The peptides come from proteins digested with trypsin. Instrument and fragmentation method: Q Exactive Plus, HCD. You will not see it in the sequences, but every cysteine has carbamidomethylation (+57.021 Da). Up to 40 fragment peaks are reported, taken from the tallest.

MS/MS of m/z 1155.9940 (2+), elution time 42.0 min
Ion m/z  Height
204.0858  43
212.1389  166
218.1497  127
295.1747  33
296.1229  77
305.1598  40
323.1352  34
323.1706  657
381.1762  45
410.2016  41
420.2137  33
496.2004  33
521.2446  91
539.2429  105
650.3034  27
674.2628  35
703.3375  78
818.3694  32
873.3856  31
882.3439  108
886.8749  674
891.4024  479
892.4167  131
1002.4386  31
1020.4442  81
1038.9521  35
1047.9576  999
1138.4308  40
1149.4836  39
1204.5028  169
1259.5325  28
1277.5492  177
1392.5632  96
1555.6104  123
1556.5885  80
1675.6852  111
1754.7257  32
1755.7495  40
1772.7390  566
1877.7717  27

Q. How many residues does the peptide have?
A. Peptide length = 23 residues.

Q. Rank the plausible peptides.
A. ESPPQPPADDGAEEPGSETSDAK
Match confidence: very strong
Lower-ranked matches: none found

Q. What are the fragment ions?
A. y2+ (218.1497) | b3-H2O+ (296.1229) | internal PPQ (323.1706) | internal PPAD (381.1762) | internal SPPQ (410.2016) | y4+ (420.2137) | internal PPADD (496.2004) | b5+ (539.2429) | y6+ (650.3034) | y9-H2O+ (873.3856) | y18++ (886.8749) | y9+ (891.4024) | y10-H2O+ (1002.4386) | y10+ (1020.4442) | y21-H2O++ (1038.9521) | y21++ (1047.9576) | y11+ (1149.4836) | y13-H2O+ (1259.5325) | y13+ (1277.5492) | y14+ (1392.5632) | y17+ (1675.6852) | y18-H2O+ (1754.7257) | y18+ (1772.7390)